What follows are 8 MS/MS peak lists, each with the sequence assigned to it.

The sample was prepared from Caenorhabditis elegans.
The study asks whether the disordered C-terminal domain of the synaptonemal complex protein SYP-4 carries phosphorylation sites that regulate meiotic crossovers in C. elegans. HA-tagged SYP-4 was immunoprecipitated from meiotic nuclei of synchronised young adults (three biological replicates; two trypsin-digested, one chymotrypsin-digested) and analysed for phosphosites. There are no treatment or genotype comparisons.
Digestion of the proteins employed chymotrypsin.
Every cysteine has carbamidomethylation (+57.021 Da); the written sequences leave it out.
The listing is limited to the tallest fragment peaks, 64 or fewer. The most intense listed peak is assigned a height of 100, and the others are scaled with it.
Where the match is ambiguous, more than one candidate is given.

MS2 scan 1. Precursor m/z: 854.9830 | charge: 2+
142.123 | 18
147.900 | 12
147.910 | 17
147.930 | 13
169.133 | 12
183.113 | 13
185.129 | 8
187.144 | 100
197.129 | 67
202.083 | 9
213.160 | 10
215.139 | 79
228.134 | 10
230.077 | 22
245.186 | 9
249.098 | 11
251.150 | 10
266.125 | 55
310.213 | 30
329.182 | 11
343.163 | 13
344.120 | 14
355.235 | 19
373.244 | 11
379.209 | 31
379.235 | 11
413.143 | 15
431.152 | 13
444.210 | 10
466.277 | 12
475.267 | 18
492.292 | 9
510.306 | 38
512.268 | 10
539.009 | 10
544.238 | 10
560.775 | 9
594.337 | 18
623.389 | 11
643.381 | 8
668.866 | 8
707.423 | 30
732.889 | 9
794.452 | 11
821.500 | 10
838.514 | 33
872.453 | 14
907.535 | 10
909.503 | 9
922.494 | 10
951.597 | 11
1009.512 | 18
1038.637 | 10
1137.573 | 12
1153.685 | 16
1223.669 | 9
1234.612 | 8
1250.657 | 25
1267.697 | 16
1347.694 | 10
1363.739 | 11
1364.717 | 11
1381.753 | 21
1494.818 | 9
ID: ITINDNSISKIHQIL, 0.99
Matched intensity: 67%; Precursor neutral mass: 1707.951 Da
Matched peaks: y2 = 245.186, y3 = 373.244, y4 = 510.306, y5 = 623.389, y7 = 838.514, y8 = 951.597, y9 = 1038.637, y11 = 1267.697, y12 = 1381.753, y13 = 1494.818, b2 = 215.139, b12^2+ = 668.866, b13^2+ = 732.889, y3-H2O = 355.235, y4-H2O = 492.292, y7-NH3 = 821.500, y11-NH3 = 1250.657, y12-H2O = 1363.739, y12-NH3 = 1364.717, b2-H2O = 197.129, b3-H2O = 310.213, a2 = 187.144, internal-NS = 202.083, internal-IN = 228.134, internal-ND = 230.077, internal-IH = 251.150, internal-HQ = 266.125, internal-TIN = 329.182, internal-IND = 343.163, internal-NDN = 344.120, internal-IHQ = 379.209, internal-NDNS = 431.152, internal-TIND = 444.210, internal-SKIH = 466.277

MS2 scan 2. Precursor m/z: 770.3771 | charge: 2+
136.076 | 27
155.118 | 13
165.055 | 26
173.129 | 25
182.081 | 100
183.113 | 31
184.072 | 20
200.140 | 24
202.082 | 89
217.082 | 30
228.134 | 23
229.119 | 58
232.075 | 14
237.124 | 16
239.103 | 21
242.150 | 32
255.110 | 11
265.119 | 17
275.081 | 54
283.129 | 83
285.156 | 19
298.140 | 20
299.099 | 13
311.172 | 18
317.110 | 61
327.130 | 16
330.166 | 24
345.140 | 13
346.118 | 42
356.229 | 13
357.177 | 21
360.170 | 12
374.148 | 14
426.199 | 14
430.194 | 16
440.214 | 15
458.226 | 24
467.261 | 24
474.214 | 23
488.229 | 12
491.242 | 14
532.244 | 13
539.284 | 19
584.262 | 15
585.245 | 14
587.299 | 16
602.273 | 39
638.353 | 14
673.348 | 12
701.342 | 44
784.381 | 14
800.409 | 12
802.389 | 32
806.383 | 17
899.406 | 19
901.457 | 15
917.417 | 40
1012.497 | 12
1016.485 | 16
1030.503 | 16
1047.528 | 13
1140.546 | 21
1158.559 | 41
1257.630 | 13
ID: GAIDTVNCAKQVTY, 0.99
Matched intensity: 38%; Precursor neutral mass: 1538.740 Da
Matched peaks: y1 = 182.081, y2 = 283.129, y5 = 638.353, b3 = 242.150, b4 = 357.177, b5 = 458.226, b10 = 1030.503, b11 = 1158.559, b12 = 1257.630, y2-H2O = 265.119, b5-H2O = 440.214, b6-H2O = 539.284, b10-H2O = 1012.497, b11-H2O = 1140.546, internal-IDT = 330.166, internal-NCA = 346.118, internal-KQV = 356.229, internal-CAK = 360.170, internal-VNC = 374.148, internal-DTVN = 430.194, internal-NCAK = 474.214, internal-CAKQ = 488.229, Y immonium = 136.076

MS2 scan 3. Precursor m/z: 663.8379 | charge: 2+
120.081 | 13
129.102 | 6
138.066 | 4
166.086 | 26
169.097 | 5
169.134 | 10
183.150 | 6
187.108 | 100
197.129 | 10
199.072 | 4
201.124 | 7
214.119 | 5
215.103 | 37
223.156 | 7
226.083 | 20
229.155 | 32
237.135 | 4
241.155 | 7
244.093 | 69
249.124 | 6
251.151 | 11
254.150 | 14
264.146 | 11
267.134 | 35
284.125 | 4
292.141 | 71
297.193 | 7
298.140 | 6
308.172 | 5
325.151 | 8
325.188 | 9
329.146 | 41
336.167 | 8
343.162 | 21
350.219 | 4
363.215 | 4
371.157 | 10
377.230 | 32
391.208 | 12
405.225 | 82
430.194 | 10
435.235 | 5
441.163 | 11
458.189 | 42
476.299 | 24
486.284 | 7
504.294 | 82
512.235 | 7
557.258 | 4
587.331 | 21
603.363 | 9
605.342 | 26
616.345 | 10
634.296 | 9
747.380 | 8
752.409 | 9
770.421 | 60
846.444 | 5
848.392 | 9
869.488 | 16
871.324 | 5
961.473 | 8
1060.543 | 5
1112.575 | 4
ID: DVNEVPGHIVTF, 0.99
Matched intensity: 66%; Precursor neutral mass: 1325.661 Da
Matched peaks: y1 = 166.086, y2 = 267.134, y5 = 616.345, y7 = 770.421, y8 = 869.488, y10 = 1112.575, b2 = 215.103, b3 = 329.146, b4 = 458.189, b5 = 557.258, b8 = 848.392, b9 = 961.473, b10 = 1060.543, y2-H2O = 249.124, y7-H2O = 752.409, b4-NH3 = 441.163, a2 = 187.108, a4 = 430.194, internal-VPG = 254.150, internal-PGH = 292.141, internal-GHI = 308.172, internal-VNE-H2O = 325.151, internal-VNE = 343.162, internal-HIV = 350.219, internal-VPGH = 391.208, internal-PGHI = 405.225, internal-PGHIV = 504.294, internal-PGHIVT = 605.342, F immonium = 120.081

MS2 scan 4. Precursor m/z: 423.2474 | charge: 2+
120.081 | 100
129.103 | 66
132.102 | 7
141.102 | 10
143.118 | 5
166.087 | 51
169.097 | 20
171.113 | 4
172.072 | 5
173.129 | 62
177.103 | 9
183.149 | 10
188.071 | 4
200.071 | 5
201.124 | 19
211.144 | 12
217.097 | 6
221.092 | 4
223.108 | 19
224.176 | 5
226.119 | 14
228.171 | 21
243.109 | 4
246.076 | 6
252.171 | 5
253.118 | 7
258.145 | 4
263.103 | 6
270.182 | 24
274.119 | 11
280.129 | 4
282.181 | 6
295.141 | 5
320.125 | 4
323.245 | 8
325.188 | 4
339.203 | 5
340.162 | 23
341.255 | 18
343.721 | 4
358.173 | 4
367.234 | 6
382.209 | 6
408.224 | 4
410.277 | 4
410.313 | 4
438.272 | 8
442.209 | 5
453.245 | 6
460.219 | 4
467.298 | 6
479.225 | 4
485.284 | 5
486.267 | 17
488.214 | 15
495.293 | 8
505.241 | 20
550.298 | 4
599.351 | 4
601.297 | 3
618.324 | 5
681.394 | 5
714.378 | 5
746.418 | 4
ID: VKLPAGNF, 0.99
Matched intensity: 43%; Precursor neutral mass: 844.480 Da
Matched peaks: y1 = 166.087, y2 = 280.129, y5 = 505.241, y6 = 618.324, y7 = 746.418, b2 = 228.171, b3 = 341.255, y2-NH3 = 263.103, y3-NH3 = 320.125, y5-NH3 = 488.214, y6-NH3 = 601.297, b2-NH3 = 211.144, b3-H2O = 323.245, internal-PAG = 226.119, internal-AGN = 243.109, internal-LPA = 282.181, internal-LPAG = 339.203, internal-PAGN = 340.162, internal-KLPA = 410.277, F immonium = 120.081

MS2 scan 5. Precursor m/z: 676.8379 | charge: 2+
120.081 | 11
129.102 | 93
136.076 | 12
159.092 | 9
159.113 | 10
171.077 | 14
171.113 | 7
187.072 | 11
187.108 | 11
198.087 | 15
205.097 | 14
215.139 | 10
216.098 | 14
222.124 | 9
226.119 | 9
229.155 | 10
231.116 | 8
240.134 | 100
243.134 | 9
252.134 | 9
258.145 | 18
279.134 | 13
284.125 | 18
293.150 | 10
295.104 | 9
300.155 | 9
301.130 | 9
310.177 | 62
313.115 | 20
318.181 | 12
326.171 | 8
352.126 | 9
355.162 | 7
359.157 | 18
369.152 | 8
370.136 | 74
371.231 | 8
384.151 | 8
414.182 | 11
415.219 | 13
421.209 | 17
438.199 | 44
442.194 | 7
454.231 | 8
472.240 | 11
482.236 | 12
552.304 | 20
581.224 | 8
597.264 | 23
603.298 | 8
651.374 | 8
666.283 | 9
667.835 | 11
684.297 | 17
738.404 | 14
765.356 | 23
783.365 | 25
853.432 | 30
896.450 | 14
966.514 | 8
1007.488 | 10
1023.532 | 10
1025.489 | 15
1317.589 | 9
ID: QSNGLDSVIEKY, 0.99
Matched intensity: 58%; Precursor neutral mass: 1351.661 Da
Matched peaks: y2 = 310.177, y4 = 552.304, y5 = 651.374, y6 = 738.404, y7 = 853.432, y8 = 966.514, y9 = 1023.532, b2 = 216.098, y2-NH3 = 293.150, y3-H2O = 421.209, b2-H2O = 198.087, b3-NH3 = 313.115, b4-H2O = 369.152, b4-NH3 = 370.136, b5-H2O = 482.236, b6-H2O = 597.264, b7-H2O = 684.297, b8-H2O = 783.365, b9-H2O = 896.450, b10-H2O = 1025.489, p-H2O^2+ = 667.835, internal-SV-CO = 159.113, internal-GL = 171.113, internal-SV = 187.108, internal-IE-CO = 215.139, internal-EK-H2O = 240.134, internal-IE = 243.134, internal-EK = 258.145, internal-IEK = 371.231, internal-LDSV = 415.219, Y immonium = 136.076

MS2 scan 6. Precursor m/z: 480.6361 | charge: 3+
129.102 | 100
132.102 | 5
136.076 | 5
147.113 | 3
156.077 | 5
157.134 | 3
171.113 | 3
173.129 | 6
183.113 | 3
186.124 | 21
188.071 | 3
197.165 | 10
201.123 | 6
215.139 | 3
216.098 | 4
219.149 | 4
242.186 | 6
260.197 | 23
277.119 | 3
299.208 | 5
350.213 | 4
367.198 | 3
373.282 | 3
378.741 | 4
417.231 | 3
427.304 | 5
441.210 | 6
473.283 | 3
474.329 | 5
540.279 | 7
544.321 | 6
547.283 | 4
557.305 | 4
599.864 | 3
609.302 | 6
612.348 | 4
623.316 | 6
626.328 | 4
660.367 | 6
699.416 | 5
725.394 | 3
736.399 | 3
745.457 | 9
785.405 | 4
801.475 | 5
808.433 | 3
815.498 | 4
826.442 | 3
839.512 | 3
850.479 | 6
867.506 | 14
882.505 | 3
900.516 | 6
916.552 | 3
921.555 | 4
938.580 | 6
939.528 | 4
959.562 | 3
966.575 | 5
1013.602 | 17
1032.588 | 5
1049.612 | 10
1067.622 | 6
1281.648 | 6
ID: KIGKPTGGQVTIKL, 0.99
Matched intensity: 33%; Precursor neutral mass: 1438.886 Da
Matched peaks: y1 = 132.102, y2 = 260.197, y3 = 373.282, y4 = 474.329, y8 = 815.498, y9 = 916.552, y10 = 1013.602, y12^2+ = 599.864, b2 = 242.186, b3 = 299.208, b4 = 427.304, b9 = 867.506, b10 = 966.575, b11 = 1067.622, b9-NH3 = 850.479, b11-H2O = 1049.612, a9 = 839.512, a10 = 938.580, internal-TGG = 216.098, internal-PTGGQ = 441.210, internal-PTGGQV = 540.279

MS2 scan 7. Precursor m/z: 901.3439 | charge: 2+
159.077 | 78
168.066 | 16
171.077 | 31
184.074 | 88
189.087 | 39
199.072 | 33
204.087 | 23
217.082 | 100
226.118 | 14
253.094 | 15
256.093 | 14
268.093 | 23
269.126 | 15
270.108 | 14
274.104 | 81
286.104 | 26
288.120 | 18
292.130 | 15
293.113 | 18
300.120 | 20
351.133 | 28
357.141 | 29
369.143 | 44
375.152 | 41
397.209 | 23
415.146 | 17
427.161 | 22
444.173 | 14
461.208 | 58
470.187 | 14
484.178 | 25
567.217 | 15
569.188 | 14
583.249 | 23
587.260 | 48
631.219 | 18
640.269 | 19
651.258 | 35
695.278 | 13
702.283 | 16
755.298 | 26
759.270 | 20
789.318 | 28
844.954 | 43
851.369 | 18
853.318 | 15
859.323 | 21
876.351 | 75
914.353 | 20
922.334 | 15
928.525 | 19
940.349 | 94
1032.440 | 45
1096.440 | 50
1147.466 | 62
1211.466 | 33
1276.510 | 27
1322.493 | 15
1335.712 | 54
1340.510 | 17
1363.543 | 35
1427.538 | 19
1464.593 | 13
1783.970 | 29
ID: SADTSEDGVSSDHGM[Oxidation]QY, 0.99
Matched intensity: 50%; Precursor neutral mass: 1800.673 Da
Matched peaks: y5 = 651.258, y7 = 853.318, y8 = 940.349, y10 = 1096.440, y11 = 1211.466, y12 = 1340.510, y13 = 1427.538, b2 = 159.077, b3 = 274.104, b4 = 375.152, y2-H2O = 292.130, y2-NH3 = 293.113, y5-CH4SO = 587.260, y6-CH4SO = 702.283, y7-CH4SO = 789.318, y8-CH4SO = 876.351, y8-H2O = 922.334, y10-CH4SO = 1032.440, y11-CH4SO = 1147.466, y12-CH4SO = 1276.510, y12-H2O = 1322.493, y13-CH4SO = 1363.543, y14-CH4SO = 1464.593, b3-H2O = 256.093, b4-H2O = 357.141, b5-H2O = 444.173, internal-ADT-H2O = 270.108, internal-ADT = 288.120, internal-SSDH = 427.161

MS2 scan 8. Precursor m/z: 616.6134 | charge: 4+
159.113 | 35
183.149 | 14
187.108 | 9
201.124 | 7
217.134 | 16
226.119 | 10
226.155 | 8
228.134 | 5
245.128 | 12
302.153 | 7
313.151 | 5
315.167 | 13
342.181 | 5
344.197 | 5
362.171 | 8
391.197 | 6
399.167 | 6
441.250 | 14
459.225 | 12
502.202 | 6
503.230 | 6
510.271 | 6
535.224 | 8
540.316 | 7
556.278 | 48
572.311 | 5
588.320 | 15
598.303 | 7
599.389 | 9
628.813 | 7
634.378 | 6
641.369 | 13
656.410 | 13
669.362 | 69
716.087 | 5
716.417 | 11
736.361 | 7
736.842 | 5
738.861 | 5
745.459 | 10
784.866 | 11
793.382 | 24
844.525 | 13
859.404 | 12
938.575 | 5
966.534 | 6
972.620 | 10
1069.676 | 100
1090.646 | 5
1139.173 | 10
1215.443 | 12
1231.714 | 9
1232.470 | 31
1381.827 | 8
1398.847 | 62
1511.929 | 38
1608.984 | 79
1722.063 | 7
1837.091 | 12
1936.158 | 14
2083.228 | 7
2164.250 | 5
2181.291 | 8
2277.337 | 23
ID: SVPPFVDLPISNKPKVEIRSKL, 0.99
Matched intensity: 72%; Precursor neutral mass: 2462.424 Da
Matched peaks: y6 = 745.459, y7 = 844.525, y8 = 972.620, y9 = 1069.676, y10^2+ = 599.389, y11^2+ = 656.410, y12 = 1398.847, y13 = 1511.929, y14 = 1608.984, y15 = 1722.063, y16 = 1837.091, y17 = 1936.158, y18 = 2083.228, y19^2+ = 1090.646, y20 = 2277.337, y20^2+ = 1139.173, b2 = 187.108, y12-NH3 = 1381.827, b5-H2O = 510.271, a2 = 159.113, internal-IS = 201.124, internal-PF-CO = 217.134, internal-KP = 226.155, internal-PF = 245.128, internal-ISN = 315.167, internal-PPF = 342.181, internal-PFV = 344.197, internal-FVD = 362.171, internal-VPPF = 441.250, internal-PFVD = 459.225, internal-PISNK = 540.316, internal-PPFVD = 556.278, internal-PFVDL = 572.311, internal-PPFVDL = 669.362